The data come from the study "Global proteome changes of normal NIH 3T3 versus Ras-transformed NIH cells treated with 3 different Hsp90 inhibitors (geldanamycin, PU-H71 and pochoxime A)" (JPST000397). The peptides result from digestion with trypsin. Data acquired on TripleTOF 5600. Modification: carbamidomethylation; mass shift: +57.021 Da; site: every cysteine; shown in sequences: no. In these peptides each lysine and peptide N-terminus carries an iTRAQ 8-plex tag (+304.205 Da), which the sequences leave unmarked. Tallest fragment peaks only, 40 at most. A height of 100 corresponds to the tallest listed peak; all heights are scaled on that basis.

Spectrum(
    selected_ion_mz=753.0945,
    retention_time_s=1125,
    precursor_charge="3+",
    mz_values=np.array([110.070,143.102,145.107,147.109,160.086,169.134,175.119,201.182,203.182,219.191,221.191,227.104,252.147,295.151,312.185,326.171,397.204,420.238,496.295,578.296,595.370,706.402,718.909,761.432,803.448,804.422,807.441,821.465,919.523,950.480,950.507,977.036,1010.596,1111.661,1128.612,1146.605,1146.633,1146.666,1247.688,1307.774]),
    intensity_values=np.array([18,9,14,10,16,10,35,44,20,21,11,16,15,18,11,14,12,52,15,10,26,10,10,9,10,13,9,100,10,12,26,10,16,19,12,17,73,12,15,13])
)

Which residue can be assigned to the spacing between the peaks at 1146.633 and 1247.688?
The gap is 101.055, which matches threonine (T), residue mass 101.048.

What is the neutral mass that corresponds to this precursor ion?
Evaluating 3 × (m/z − 1.00728) gives 2256.262 Da.

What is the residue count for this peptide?
Length: 15 residues.

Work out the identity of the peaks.
110.070: H immonium
175.119: y1
227.104: internal EP
295.151: y2-NH3
326.171: internal PVE
397.204: internal PEVA
420.238: b1
496.295: y4
595.370: y5
706.402: y6-H2O
718.909: b8++
803.448: y7-H2O
804.422: y7-NH3
821.465: y7
919.523: y14++
950.507: y8
1010.596: b4
1111.661: b5
1128.612: y10-H2O
1146.633: y10
1247.688: y11
1307.774: b7

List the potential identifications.
DTGKTPVEPEVAIHR, probability 99%

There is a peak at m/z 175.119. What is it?
At m/z 175.119 the ion is y1, which denotes the last residue (R), charge 1+.